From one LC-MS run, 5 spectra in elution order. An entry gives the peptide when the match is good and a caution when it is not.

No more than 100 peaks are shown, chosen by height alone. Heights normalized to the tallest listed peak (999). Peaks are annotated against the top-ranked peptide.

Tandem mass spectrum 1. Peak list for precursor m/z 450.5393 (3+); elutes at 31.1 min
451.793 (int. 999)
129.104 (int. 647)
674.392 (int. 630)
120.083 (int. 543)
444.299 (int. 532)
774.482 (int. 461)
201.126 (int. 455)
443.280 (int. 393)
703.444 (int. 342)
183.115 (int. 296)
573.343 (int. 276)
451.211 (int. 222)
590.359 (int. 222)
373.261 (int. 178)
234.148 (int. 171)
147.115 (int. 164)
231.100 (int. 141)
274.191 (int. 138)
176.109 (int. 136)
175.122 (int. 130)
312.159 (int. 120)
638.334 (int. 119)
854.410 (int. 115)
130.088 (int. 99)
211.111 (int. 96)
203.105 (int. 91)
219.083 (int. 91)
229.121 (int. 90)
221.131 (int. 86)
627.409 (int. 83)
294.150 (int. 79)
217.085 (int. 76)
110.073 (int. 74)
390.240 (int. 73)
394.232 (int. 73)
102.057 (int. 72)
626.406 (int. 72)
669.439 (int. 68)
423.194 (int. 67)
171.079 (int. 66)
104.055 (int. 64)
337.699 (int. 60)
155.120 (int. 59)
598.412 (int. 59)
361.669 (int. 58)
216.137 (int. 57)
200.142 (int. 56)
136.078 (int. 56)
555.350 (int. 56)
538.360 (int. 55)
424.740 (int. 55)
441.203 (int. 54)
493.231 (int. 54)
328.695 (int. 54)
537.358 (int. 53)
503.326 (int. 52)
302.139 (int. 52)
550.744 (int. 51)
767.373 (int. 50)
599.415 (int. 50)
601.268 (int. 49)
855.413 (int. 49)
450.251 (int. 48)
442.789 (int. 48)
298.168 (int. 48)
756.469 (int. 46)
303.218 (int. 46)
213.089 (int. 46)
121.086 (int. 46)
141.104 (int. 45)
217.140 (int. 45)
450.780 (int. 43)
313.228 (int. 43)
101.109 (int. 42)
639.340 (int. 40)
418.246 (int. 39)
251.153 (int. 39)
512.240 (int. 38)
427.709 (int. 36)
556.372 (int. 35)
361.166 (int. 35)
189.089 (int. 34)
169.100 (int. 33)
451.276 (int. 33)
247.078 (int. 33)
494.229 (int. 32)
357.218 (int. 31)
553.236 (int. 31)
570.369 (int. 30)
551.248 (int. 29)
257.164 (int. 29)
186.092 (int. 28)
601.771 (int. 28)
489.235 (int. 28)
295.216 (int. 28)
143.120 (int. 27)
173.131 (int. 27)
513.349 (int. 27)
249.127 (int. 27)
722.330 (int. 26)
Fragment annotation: none
Sequence: no confident match

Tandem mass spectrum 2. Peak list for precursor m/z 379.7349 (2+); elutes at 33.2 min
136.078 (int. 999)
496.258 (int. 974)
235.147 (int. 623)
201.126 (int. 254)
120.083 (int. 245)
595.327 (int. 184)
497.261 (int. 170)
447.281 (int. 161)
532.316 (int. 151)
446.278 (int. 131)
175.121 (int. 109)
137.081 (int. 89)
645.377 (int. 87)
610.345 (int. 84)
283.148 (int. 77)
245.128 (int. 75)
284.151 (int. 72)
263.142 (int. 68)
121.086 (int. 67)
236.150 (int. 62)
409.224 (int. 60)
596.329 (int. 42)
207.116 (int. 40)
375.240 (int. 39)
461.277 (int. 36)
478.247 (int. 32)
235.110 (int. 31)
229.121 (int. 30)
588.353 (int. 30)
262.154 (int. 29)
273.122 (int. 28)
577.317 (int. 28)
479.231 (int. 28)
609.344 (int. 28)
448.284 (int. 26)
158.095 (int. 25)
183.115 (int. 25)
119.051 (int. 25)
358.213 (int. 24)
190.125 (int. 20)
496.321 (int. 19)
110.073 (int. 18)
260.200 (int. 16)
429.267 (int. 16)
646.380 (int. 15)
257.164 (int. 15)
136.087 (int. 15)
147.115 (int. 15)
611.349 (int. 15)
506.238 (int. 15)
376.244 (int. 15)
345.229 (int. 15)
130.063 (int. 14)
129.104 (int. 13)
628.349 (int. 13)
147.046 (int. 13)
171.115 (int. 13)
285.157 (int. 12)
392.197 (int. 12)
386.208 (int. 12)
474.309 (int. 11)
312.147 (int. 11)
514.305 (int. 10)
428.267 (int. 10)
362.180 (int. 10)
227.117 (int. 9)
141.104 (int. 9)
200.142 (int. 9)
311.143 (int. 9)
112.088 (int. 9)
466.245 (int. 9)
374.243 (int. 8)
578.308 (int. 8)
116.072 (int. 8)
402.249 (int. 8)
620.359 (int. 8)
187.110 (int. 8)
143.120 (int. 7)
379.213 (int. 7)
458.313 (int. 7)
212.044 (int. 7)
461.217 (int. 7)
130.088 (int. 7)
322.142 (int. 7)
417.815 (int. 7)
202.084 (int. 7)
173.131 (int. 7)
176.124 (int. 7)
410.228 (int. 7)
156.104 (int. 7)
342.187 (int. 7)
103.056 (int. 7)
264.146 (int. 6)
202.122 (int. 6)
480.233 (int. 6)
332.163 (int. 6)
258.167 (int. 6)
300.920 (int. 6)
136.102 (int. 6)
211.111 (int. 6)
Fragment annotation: 175.121 = y1 +R, 375.240 = y3 +SI, 474.309 = y4 +V, 588.353 = y5 +N, 645.377 = y6 +G, 171.115 = b2 +IG, 158.095 = y1-NH3, 358.213 = y3-NH3, 628.349 = y6-NH3, 143.120 = a2, 257.164 = a3, 112.088 = Imm-R-NH3, 176.124 = y1 iso1, 258.167 = a3 iso1, 376.244 = y3 iso1, 646.380 = y6 iso1
Sequence: IGNVSIR, probability 0.80

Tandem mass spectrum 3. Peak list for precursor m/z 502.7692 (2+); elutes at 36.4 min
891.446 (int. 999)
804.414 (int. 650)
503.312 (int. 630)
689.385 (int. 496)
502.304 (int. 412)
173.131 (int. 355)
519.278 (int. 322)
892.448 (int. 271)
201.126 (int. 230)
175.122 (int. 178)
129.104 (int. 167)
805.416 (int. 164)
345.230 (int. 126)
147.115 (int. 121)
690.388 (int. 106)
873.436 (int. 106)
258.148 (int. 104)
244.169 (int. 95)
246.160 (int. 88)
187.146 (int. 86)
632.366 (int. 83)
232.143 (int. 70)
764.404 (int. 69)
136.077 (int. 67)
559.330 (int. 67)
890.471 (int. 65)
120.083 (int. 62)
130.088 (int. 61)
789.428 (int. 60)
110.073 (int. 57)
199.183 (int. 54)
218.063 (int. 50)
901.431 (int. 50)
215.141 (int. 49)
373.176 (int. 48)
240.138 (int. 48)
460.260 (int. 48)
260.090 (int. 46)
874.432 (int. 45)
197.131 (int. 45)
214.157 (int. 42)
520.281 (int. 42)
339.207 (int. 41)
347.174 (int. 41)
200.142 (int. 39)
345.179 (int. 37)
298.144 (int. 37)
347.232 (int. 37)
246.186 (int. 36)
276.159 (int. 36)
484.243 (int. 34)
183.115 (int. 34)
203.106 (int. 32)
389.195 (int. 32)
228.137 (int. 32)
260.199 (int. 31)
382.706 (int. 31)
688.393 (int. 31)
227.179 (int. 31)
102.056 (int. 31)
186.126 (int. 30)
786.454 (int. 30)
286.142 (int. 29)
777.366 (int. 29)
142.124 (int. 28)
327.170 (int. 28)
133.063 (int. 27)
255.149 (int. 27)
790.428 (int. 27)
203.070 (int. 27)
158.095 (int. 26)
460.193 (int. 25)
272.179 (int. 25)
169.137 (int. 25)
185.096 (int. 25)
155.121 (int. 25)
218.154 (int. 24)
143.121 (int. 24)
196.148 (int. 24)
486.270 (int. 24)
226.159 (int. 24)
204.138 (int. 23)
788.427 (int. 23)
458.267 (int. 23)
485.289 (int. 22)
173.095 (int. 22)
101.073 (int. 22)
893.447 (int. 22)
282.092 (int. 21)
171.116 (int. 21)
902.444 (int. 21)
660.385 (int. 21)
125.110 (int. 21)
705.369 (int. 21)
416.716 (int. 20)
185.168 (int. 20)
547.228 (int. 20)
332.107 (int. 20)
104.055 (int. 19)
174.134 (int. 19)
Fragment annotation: none
Sequence: no peptide assigned

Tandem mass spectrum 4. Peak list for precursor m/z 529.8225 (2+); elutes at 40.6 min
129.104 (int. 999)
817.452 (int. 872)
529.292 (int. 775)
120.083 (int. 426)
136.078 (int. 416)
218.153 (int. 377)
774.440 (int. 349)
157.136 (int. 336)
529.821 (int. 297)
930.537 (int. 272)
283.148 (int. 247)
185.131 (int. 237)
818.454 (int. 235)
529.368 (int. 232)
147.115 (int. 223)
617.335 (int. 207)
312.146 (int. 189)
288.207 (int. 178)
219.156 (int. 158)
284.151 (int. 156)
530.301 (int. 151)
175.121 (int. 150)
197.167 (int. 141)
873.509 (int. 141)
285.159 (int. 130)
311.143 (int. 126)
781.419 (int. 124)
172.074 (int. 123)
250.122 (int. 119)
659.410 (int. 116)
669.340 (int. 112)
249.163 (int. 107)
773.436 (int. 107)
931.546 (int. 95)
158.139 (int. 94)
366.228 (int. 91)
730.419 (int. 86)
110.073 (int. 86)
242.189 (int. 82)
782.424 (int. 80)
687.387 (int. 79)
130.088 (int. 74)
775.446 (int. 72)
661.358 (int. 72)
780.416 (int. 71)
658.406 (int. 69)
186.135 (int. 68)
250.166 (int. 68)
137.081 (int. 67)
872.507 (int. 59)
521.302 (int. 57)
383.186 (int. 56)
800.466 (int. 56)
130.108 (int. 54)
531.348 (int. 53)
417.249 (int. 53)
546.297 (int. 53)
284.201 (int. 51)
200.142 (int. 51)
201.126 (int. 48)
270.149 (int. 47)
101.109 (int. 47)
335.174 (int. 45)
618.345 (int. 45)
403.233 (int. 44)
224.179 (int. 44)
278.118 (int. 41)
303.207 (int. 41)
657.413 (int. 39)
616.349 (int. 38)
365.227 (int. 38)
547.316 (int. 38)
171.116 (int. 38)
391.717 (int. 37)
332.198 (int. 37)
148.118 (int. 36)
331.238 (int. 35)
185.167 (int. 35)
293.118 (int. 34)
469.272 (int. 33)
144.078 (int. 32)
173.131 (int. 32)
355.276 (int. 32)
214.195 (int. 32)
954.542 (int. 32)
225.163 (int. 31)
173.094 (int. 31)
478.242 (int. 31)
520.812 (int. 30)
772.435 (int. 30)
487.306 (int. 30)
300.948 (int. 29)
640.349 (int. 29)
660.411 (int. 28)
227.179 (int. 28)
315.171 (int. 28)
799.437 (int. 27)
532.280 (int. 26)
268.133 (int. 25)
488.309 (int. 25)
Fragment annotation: 175.121 = y1 +R, 417.249 = y3 +LE, 546.297 = y4 +E, 617.335 = y5 +A, 730.419 = y6 +I, 817.452 = y7 +S, 930.537 = y8 +I, 242.189 = b2 +KI, 799.437 = y7-H2O, 224.179 = b2-H2O, 225.163 = b2-NH3, 101.109 = a1, 214.195 = a2, 520.812 = precursor-H2O++, 521.302 = precursor-NH3++, 529.821 = precursor++, 818.454 = y7 iso1, 931.546 = y8 iso1
Sequence: KISIAELER, probability 0.98
Calculated mass: 1057.6132 Da

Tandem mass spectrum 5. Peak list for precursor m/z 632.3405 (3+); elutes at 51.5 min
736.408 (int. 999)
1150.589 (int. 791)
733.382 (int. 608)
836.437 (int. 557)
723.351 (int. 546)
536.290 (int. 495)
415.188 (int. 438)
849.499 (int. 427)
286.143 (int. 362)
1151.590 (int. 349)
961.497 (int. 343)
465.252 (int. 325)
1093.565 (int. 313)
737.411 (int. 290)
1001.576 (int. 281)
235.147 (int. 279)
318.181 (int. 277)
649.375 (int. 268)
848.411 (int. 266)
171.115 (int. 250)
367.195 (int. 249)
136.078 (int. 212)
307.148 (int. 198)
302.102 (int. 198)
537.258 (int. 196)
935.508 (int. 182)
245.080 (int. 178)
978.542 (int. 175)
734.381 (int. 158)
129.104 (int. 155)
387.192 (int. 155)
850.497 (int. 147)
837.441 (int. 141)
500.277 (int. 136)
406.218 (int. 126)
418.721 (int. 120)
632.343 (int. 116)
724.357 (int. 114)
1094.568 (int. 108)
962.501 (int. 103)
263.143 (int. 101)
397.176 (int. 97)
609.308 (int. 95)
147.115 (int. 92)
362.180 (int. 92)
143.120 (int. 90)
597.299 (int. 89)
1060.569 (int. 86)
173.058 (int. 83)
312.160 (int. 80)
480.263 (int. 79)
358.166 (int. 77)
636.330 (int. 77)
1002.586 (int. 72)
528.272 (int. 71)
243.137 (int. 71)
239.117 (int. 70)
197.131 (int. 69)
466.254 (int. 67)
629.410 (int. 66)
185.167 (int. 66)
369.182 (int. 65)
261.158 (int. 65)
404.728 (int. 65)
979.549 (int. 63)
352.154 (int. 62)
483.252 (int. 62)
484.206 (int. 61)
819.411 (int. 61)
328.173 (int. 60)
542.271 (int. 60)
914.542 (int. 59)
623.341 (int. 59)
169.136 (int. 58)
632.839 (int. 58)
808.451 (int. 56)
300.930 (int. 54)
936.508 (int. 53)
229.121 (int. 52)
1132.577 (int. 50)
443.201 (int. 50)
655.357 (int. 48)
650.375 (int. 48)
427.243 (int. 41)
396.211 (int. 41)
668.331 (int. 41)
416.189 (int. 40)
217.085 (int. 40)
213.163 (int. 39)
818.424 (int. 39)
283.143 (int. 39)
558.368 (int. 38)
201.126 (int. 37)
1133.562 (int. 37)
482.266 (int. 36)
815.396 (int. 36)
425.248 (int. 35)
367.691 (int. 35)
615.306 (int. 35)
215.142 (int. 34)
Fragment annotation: none
Sequence: no reliable match

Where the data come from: Conditions of this sample: material: bacterial cells; medium: meat simulation medium; time: exponential growth phase. Enzyme used for proteolysis: trypsin. Peptides were fragmented with HCD and the spectra were recorded on Q Exactive HF-X.